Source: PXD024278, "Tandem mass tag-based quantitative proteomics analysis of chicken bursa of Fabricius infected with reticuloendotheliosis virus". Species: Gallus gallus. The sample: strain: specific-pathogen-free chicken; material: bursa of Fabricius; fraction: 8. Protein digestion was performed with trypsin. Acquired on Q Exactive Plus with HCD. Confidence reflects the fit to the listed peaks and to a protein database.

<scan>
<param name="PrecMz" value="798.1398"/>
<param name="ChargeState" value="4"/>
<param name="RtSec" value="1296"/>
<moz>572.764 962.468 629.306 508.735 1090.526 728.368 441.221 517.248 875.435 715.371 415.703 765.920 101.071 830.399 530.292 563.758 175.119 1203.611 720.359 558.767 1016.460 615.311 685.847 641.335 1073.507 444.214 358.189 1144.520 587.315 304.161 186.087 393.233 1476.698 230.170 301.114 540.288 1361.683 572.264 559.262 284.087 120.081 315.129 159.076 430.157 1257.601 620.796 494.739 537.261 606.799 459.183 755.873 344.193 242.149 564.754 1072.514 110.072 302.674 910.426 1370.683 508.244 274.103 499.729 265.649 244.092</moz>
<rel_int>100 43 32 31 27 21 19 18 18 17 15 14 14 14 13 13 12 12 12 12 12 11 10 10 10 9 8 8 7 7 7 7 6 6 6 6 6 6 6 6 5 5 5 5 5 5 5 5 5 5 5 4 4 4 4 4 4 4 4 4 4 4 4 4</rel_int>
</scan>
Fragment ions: 175.119 is y1 | 304.161 is y2 | 441.221 is y3 | 540.288 is y4 | 641.335 is y5 | 728.368 is y6 | 875.435 is y7 | 962.468 is y8 | 1090.526 is y9 | 1203.611 is y10 | 1361.683 is y12 | 1476.698 is y13 | 910.426 is y17++ | 393.233 is b1 | 530.292 is b2 | 265.649 is b2++ | 587.315 is b3 | 715.371 is b4 | 358.189 is b4++ | 830.399 is b5 | 415.703 is b5++ | 444.214 is b6++ | 1016.460 is b7 | 508.735 is b7++ | 1144.520 is b8 | 572.764 is b8++ | 1257.601 is b9 | 629.306 is b9++ | 1370.683 is b10 | 685.847 is b10++ | 1072.514 is y9-H2O | 1073.507 is y9-NH3 | 499.729 is b7-H2O++ | 563.758 is b8-H2O++ | 620.796 is b9-NH3++ | 720.359 is b11-H2O++ | 755.873 is b12-H2O++ | 159.076 is internal-SA | 186.087 is internal-GQ | 242.149 is internal-QI | 244.092 is internal-QN(+0.98) | 274.103 is internal-DGT | 301.114 is internal-GQN(+0.98) | 315.129 is internal-GEQ | 430.157 is internal-QN(+0.98)GE | 101.071 is imm. Q | 110.072 is imm. H | 120.081 is imm. F | 230.170 is intact tag
Possible identities:
1. (+229.16)-YHGQN(+0.98)GEQILSAGQDGTLQSFSTVHER	confident
Mass error: -0.8 ppm
Explained intensity: 85%
Cleavages seen: 22 of 26
Precursor neutral mass: 3188.530 Da
Order taken from the database: S11-Q14, G16-T17